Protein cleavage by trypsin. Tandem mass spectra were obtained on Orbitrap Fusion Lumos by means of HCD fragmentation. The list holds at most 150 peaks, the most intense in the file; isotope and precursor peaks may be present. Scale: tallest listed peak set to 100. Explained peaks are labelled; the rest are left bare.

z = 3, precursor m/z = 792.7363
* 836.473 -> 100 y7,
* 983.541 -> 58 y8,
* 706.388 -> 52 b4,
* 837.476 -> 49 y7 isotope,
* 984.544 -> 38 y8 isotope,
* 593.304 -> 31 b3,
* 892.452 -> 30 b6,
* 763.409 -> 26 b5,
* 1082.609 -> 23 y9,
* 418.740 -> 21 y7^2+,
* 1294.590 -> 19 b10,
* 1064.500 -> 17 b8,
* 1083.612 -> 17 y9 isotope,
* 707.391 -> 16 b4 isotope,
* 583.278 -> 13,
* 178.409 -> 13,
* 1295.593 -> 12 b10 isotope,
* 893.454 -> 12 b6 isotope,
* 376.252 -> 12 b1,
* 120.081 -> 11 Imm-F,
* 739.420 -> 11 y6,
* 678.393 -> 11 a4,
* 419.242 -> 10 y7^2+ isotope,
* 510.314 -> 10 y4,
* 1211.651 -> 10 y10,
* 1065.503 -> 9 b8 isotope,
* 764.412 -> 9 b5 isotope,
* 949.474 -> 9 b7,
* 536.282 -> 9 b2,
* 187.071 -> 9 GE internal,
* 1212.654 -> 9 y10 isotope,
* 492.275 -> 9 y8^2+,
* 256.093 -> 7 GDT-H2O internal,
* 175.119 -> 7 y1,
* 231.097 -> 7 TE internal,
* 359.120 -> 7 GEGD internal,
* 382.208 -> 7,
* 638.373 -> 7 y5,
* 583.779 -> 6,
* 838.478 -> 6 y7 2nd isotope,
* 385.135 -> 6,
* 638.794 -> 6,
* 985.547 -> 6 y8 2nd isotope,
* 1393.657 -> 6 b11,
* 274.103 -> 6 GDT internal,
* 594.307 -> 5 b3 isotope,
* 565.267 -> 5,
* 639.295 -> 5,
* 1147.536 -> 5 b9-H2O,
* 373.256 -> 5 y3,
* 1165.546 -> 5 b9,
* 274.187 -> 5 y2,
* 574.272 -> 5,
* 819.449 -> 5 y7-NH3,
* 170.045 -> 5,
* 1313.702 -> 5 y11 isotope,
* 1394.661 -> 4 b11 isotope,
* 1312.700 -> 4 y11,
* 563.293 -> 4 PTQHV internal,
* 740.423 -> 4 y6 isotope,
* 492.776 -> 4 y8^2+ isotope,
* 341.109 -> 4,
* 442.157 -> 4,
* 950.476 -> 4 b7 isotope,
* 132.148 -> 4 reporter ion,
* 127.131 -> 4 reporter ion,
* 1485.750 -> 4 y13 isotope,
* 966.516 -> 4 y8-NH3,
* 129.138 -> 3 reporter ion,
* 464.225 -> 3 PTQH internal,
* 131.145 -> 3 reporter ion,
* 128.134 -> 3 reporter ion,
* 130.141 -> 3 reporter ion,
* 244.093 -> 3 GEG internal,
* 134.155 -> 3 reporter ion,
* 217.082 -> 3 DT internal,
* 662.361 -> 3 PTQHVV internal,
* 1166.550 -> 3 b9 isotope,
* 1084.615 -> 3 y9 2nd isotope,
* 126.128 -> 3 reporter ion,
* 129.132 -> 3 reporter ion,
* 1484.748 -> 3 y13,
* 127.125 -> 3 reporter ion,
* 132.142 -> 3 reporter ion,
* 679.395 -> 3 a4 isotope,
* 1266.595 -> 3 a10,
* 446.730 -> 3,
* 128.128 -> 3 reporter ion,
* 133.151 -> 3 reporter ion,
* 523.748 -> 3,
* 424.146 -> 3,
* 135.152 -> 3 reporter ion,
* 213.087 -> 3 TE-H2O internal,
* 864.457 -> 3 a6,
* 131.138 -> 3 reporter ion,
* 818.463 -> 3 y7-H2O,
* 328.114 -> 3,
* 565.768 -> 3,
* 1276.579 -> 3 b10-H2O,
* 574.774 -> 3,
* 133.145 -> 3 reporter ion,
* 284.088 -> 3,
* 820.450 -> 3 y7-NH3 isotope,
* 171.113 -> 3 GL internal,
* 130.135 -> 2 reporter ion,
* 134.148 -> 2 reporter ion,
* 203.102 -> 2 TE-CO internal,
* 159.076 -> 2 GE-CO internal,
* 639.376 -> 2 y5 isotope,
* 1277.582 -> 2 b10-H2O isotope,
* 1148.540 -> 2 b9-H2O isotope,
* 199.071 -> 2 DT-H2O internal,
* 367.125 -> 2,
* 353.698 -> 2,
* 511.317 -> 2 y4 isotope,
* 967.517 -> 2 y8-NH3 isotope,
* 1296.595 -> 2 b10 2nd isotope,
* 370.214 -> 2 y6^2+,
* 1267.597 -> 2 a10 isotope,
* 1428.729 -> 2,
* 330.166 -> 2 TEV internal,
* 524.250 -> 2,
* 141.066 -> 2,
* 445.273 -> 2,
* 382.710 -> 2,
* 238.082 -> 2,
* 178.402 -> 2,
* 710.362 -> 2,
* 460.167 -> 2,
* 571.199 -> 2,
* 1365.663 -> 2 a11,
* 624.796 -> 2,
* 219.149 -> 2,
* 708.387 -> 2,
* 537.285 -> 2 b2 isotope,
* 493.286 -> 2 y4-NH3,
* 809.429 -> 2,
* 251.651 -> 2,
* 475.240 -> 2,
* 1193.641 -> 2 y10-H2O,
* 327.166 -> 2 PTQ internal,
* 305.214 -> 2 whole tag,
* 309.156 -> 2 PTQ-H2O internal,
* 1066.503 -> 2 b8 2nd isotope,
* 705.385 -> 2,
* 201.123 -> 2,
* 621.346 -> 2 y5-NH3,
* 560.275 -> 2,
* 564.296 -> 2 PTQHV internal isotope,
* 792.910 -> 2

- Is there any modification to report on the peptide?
  Yes. The peptide carries the following: a TMTpro tag on the N-terminus and carbamidomethylation on C2.

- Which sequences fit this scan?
  [TMTpro]-AC[Carbamidomethyl]GLGEGDTEVFPTQHVVR (prob. 0.99)